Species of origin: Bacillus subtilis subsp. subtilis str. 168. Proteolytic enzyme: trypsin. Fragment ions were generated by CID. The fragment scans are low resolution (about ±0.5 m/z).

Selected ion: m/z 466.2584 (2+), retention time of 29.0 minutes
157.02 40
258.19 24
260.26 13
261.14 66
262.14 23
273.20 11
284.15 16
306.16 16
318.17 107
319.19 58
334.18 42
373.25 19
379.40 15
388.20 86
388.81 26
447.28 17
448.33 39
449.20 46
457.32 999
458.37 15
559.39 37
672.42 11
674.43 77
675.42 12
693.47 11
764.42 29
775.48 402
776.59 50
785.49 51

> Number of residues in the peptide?
The peptide has 9 residues.

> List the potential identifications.
GVTDGELLK [high, 99%]

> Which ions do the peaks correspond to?
  260.26 y2
  674.43 y6
  775.48 y7
  388.20 y7²⁺
  157.02 b2
  258.19 b3
  672.42 b7
  785.49 b8
  457.32 p-H2O²⁺
  675.42 y6+i
  776.59 y7+i

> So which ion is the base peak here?
What appears at m/z 457.32 is p-H2O²⁺, namely the whole peptide after loss of water.

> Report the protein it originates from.
Fructose-1,6-bisphosphatase class 2 (glpX, Q03224), residues 271 to 279.